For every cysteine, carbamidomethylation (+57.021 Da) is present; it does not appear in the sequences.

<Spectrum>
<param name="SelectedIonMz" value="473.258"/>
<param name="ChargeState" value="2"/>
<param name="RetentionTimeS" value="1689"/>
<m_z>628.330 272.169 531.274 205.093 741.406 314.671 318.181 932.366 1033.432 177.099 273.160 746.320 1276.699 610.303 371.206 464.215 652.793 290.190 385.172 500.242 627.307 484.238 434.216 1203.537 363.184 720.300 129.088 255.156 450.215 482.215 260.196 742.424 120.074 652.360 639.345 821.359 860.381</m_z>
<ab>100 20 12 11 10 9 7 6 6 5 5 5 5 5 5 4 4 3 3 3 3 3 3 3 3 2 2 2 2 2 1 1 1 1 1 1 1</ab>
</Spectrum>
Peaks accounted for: y3+ (363.184), y4+ (434.216), y5+ (531.274), y6+ (628.330), y6++ (314.671), y7+ (741.406), y7++ (371.206), b2+ (205.093), b3+ (318.181), y6-H2O+ (610.303), b7-H2O+ (652.360), a2+ (177.099), a3+ (290.190), int. PASE (385.172), int. PPASE (482.215)
Best candidate: GFLPPASEK 99%
Mods: none; Explained intensity: 68%; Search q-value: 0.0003; Order taken from the database: G1-F2, S7-K9

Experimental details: Protein cleavage by trypsin.